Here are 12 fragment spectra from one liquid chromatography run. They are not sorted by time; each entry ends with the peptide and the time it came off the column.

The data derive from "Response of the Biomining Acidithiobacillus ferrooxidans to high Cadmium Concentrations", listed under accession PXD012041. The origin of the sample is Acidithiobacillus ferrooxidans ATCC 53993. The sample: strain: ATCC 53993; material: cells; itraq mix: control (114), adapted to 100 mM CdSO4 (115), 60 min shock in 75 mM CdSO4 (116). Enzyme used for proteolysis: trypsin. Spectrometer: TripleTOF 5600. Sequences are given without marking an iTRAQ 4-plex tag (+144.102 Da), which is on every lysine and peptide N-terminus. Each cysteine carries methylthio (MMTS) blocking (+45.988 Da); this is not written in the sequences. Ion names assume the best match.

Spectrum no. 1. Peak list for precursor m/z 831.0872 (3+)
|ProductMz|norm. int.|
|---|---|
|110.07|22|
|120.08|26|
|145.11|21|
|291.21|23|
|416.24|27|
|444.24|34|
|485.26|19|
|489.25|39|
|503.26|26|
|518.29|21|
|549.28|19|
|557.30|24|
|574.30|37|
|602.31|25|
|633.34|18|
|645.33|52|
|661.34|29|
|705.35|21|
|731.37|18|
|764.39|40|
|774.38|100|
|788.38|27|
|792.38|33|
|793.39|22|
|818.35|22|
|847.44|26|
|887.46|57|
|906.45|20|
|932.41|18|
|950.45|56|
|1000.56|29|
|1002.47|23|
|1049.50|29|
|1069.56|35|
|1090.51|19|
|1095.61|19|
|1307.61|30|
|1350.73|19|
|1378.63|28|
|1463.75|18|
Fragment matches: 489.25 y3, 503.26 b4, 574.30 b5, 645.33 b6, 764.39 y5, 774.38 b7, 887.46 b8, 950.45 y7, 1000.56 b9, 1049.50 y8, 1095.61 b10-H2O, 1307.61 y10, 1378.63 y11
Sequence: EAASAAELIIAEEVGEFQQWR
Conf.: 99%
RT: 179.4 min

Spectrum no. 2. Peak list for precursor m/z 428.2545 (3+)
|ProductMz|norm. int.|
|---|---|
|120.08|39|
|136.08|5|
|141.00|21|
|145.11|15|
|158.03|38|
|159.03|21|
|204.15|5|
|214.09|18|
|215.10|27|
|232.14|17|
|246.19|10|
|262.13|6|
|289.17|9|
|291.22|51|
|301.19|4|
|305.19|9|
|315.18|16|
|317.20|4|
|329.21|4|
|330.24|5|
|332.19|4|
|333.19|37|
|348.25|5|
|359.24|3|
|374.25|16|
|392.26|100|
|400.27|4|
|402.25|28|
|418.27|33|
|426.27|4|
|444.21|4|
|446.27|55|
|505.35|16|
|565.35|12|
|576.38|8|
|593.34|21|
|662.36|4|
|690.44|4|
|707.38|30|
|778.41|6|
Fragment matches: 120.08 imm. F, 204.15 a1, 232.14 b1, 291.22 y1, 305.19 a2, 315.18 b2-H2O, 333.19 b2, 374.25 y2-H2O, 392.26 y2, 418.27 a3, 446.27 b3, 505.35 y3, 576.38 y4, 593.34 b4, 690.44 y5, 707.38 b5, 778.41 b6
Sequence: STLFNAITK
Conf.: 99%
RT: 84.0 min

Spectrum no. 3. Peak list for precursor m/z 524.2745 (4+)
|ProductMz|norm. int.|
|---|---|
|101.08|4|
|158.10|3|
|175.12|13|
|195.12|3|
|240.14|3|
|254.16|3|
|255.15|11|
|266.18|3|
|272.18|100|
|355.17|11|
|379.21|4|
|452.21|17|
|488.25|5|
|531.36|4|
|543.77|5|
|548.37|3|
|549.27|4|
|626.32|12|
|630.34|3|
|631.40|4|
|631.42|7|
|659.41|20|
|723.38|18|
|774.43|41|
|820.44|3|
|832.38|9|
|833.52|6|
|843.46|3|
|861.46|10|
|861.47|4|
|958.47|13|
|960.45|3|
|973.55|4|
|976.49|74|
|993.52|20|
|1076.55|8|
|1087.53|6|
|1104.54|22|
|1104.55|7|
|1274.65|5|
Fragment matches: 175.12 y1, 195.12 PP internal, 254.16 y2-H2O, 255.15 y2-NH3, 266.18 b3(2+), 272.18 y2, 379.21 b5-NH3(2+), 452.21 PPAAD internal, 531.36 b3, 543.77 b8-H2O(2+), 549.27 PPPAAD internal, 626.32 y6, 659.41 b4, 723.38 y7, 774.43 b5, 820.44 y8, 843.46 b6-H2O, 861.47 b6, 958.47 b7-H2O, 976.49 b7, 1087.53 b8-NH3, 1104.55 b8, 1274.65 b10
Sequence: KGGQDSDQLGPPPAADPR
Conf.: 99%
RT: 44.1 min

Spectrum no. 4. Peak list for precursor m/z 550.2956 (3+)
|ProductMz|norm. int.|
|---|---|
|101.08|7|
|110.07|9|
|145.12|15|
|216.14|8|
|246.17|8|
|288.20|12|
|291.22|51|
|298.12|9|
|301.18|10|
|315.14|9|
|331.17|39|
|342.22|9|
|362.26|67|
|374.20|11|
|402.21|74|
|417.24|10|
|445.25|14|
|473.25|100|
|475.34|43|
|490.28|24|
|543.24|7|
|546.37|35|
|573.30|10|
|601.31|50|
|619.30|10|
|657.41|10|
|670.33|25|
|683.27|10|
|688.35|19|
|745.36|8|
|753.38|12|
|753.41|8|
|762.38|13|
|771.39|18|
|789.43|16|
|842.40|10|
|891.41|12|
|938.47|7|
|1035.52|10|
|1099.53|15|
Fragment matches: 291.22 y1, 331.17 b2, 362.26 y2, 402.21 b3, 445.25 a4, 473.25 b4, 475.34 y3, 546.37 y4, 601.31 b5, 657.41 y5-H2O, 670.33 b6-H2O, 688.35 b6, 771.39 b7-H2O, 842.40 b8-H2O
Sequence: ADAAQSTANEALAK
Conf.: 99%
RT: 48.9 min

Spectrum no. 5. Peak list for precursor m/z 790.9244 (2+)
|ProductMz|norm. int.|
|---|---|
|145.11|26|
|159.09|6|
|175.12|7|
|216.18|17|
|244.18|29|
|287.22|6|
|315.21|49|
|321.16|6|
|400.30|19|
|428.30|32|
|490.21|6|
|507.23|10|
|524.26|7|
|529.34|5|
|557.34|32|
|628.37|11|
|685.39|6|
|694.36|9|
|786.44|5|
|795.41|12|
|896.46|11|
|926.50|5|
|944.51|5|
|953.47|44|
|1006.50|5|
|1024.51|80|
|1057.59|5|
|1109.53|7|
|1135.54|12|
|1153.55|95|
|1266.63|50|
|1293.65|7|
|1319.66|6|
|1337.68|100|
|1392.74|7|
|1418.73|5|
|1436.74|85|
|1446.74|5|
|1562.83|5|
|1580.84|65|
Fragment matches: 159.09 imm. W, 175.12 y1, 216.18 a1, 244.18 b1, 287.22 a2, 315.21 b2, 321.16 y2-NH3, 400.30 a3, 428.30 b3, 507.23 y3-NH3, 524.26 y3, 529.34 a4, 557.34 b4, 628.37 b5, 685.39 b6, 694.36 y5, 786.44 b7, 795.41 y6, 896.46 y7, 926.50 b9-H2O, 944.51 b9, 953.47 y8, 1006.50 y9-H2O, 1024.51 y9, 1057.59 b10, 1135.54 y10-H2O, 1153.55 y10, 1266.63 y11, 1319.66 y12-H2O, 1337.68 y12, 1580.84 precursor
Sequence: VAIEAGTTGLWYR
Conf.: 99%
RT: 103.7 min

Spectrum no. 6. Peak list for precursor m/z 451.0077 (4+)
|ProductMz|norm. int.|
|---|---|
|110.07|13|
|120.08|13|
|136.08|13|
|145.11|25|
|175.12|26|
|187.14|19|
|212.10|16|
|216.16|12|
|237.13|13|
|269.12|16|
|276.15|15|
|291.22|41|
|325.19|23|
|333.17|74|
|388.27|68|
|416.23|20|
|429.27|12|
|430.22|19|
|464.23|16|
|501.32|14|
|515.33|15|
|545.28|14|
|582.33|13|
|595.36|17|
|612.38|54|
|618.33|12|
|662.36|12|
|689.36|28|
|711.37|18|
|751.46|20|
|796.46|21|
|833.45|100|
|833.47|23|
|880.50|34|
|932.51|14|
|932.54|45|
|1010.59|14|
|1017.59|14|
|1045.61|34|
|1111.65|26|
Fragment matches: 175.12 y1, 276.15 b1, 333.17 b2, 430.22 b3, 515.33 y4, 595.36 y5-NH3, 612.38 y5, 751.46 y6-NH3, 880.50 y7-NH3, 1010.59 y8, 1111.65 y9
Sequence: MGPPYTIERPNILR
Conf.: 90%
RT: 92.8 min

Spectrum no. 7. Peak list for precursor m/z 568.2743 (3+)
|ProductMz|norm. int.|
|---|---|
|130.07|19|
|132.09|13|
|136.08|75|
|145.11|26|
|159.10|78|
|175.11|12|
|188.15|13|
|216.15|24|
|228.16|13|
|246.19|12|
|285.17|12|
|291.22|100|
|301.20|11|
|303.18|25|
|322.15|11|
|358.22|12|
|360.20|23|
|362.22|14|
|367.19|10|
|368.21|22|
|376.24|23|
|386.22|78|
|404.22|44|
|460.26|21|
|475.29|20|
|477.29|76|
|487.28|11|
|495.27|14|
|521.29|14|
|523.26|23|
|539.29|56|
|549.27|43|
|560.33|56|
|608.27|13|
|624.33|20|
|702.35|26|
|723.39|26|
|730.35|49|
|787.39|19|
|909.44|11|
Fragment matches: 188.15 a1, 216.15 b1, 285.17 b2-H2O, 291.22 y1, 303.18 b2, 376.24 a3, 386.22 b3-H2O, 404.22 b3, 460.26 y2-NH3, 477.29 y2, 549.27 b4-H2O, 560.33 y3-CH4SO, 624.33 y3, 702.35 a5, 730.35 b5, 787.39 y4
Sequence: ASTYYWYM[+15.9949]WK
Conf.: 99%
RT: 101.9 min

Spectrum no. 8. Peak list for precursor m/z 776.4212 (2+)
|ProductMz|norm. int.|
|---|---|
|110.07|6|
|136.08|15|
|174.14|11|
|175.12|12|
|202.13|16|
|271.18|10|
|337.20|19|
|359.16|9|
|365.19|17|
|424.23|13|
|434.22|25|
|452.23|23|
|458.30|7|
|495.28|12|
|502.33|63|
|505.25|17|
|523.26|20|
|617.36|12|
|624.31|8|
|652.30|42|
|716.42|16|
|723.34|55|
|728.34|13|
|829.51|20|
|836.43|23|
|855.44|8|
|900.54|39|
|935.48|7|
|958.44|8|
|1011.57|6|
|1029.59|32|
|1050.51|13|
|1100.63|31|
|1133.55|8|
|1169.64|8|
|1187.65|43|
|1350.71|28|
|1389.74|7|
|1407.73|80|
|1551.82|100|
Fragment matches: 174.14 a1, 271.18 y2-NH3, 337.20 a2, 365.19 b2, 424.23 a3, 434.22 b3-H2O, 452.23 b3, 502.33 y4, 505.25 b4-H2O, 523.26 b4, 617.36 y5, 624.31 a5, 652.30 b5, 716.42 y6, 723.34 b6, 829.51 y7, 836.43 b7, 900.54 y8, 935.48 b8, 1011.57 y9-H2O, 1029.59 y9, 1050.51 b9, 1100.63 y10, 1133.55 b10-H2O, 1169.64 y11-H2O, 1187.65 y11, 1350.71 y12
Sequence: GYSAEAIVDTILR
Conf.: 99%
RT: 143.6 min

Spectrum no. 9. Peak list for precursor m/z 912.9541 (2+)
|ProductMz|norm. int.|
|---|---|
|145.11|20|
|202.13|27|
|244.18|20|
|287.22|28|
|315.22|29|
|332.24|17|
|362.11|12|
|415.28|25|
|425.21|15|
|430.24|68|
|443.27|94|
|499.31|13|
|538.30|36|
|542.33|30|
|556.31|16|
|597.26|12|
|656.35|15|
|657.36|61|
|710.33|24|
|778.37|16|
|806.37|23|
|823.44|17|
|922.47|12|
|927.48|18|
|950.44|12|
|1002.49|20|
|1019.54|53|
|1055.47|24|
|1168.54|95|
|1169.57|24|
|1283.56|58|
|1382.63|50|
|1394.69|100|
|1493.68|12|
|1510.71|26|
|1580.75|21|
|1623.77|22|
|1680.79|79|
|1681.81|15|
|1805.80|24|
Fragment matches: 145.11 cleaved tag, 202.13 b1, 287.22 a2, 315.22 b2, 415.28 a3, 443.27 b3, 538.30 y4, 542.33 b4, 657.36 b5, 778.37 a6, 806.37 b6, 823.44 y7, 1002.49 b8, 1019.54 y9, 1168.54 y10, 1283.56 y11, 1382.63 y12, 1493.68 y13-NH3, 1510.71 y13, 1623.77 y14
Sequence: GLQVDCPVIGDRYSL
Conf.: 99%
RT: 144.4 min

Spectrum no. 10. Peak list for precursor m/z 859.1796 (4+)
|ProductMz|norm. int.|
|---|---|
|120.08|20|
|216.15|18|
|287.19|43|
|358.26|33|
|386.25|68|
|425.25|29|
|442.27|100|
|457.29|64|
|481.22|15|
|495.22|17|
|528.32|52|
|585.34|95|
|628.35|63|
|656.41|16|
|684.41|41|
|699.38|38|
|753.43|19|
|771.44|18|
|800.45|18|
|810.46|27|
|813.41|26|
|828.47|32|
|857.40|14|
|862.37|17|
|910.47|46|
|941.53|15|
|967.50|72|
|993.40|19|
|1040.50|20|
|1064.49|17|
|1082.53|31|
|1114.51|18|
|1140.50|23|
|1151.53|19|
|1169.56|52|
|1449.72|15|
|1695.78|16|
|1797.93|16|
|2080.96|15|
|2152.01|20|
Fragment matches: 120.08 imm. F, 216.15 b1, 287.19 b2, 358.26 a3, 386.25 b3, 425.25 y4-NH3, 442.27 y4, 457.29 b4, 495.22 PNPAD internal, 528.32 b5, 585.34 b6, 628.35 y5, 684.41 b7, 699.38 y6, 753.43 b8-H2O, 771.44 b8, 810.46 b9-H2O, 828.47 b9, 910.47 y8, 941.53 b10, 967.50 y9, 1082.53 y10, 1151.53 y11-H2O, 1169.56 y11, 1797.93 b17, 2152.01 b21
Sequence: AAVAAGVSGLFMETHPNPADALSDGPNAWPLGR
Conf.: 99%
RT: 159.6 min

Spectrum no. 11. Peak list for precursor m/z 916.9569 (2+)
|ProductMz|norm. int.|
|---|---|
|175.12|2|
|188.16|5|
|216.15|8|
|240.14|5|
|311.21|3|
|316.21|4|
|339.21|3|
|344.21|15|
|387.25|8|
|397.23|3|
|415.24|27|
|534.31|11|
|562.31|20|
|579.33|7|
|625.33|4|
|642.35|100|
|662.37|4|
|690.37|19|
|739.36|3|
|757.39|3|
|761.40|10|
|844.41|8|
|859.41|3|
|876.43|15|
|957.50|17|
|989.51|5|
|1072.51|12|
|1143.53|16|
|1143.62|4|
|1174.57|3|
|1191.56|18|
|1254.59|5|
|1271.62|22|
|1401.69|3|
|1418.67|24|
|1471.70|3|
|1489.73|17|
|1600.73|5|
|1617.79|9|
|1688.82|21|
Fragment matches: 175.12 y1, 216.15 b1, 316.21 a2, 344.21 b2, 387.25 a3, 397.23 b3-H2O, 415.24 b3, 562.31 b4, 625.33 y6-NH3, 642.35 y6, 690.37 b5, 739.36 y7-H2O, 757.39 y7, 761.40 b6, 844.41 y8, 859.41 b7-NH3, 876.43 b7, 957.50 y9, 989.51 b8, 1072.51 y10, 1174.57 b10-NH3, 1191.56 b10, 1254.59 y12-NH3, 1271.62 y12, 1401.69 y13-NH3, 1418.67 y13, 1471.70 y14-H2O, 1489.73 y14, 1617.79 y15
Sequence: AQAFQADISDPAAVER
Conf.: 99%
RT: 80.9 min

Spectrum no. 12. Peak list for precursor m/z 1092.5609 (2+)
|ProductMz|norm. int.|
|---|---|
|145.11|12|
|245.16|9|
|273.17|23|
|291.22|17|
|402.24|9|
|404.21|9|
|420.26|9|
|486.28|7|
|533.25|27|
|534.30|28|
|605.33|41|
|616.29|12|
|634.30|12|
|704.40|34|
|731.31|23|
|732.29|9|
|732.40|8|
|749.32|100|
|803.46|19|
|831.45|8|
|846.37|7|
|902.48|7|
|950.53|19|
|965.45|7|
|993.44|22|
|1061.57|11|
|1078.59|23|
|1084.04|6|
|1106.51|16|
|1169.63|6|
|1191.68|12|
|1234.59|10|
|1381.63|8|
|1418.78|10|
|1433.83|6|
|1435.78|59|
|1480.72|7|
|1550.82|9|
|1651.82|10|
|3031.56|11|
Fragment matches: 273.17 b1, 291.22 y1, 402.24 y2-H2O, 404.21 b2, 420.26 y2, 533.25 b3, 534.30 y3, 605.33 y4, 616.29 b4-H2O, 634.30 b4, 704.40 y5, 731.31 b5-H2O, 732.29 b5-NH3, 732.40 PFIQFV internal, 749.32 b5, 803.46 y6, 846.37 b6, 950.53 y7, 965.45 a7, 993.44 b7, 1061.57 y8-NH3, 1078.59 y8, 1084.04 precursor-NH3(2+), 1106.51 b8, 1191.68 y9, 1234.59 b9, 1381.63 b10, 1418.78 y11-NH3, 1435.78 y11, 1480.72 b11, 1550.82 y12
Sequence: QMETDPFIQFVVANEK
Conf.: 99%
RT: 137.1 min